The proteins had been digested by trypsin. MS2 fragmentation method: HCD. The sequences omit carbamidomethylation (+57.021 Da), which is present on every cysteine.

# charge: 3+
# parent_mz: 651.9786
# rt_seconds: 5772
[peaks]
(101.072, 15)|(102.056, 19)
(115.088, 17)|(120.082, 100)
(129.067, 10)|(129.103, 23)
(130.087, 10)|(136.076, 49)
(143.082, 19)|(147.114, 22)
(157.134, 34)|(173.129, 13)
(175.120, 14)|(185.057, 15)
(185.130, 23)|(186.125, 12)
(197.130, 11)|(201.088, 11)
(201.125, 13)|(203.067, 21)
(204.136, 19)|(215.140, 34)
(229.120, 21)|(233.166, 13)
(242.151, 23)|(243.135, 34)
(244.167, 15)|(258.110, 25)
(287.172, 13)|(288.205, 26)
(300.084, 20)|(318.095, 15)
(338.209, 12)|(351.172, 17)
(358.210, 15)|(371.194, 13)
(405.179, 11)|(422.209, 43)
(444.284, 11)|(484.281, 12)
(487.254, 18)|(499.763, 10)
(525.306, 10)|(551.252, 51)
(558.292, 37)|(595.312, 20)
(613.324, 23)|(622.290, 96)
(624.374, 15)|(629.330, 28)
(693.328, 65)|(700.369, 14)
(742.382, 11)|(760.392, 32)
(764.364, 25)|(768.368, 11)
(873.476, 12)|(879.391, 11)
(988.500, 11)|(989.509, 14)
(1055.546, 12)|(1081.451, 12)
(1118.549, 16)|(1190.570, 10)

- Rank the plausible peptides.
  ELLQEFIDSDAAAEAM[+15.9949]GK [99%]

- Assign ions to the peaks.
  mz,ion
120.082,immonium F
622.290,y6
693.328,y7
551.252,y5
422.209,y4
558.292,y6-CH4SO
243.135,b2
215.140,a2
760.392,b6
629.330,y7-CH4SO
258.110,QE internal
764.364,y8
129.103,y1-H2O
242.151,LQ internal
613.324,b5
147.114,y1
229.120,ID internal
203.067,DS internal
595.312,b5-H2O
300.084,DSD-H2O internal
143.082,AA internal
204.136,y2
102.056,a1
487.254,y5-CH4SO
115.088,AA-CO internal
351.172,y3
185.057,DS-H2O internal
358.210,y4-CH4SO
101.072,immonium Q
318.095,DSD internal
700.369,y8-CH4SO
989.509,b8 iso1
201.125,ID-CO internal
287.172,y3-CH4SO
371.194,LQE internal
873.476,b7
338.209,b3-H2O
186.125,y2-H2O
484.281,b4
1081.451,y11
742.382,b6-H2O
988.500,b8
201.088,AE internal
405.179,y4-NH3
879.391,y9
130.087,y1-NH3
1190.570,b10

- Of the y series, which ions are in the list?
  y1, y2, y3, y4, y5, y6, y7, y8, y9 and y11.

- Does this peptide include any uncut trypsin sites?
  It has none.

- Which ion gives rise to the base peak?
  The peak at m/z 120.082 is assigned to immonium F, which represents the immonium ion of phenylalanine.

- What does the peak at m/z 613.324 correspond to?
  m/z 613.324: b5, the first 5 residues (ELLQE), charge 1+.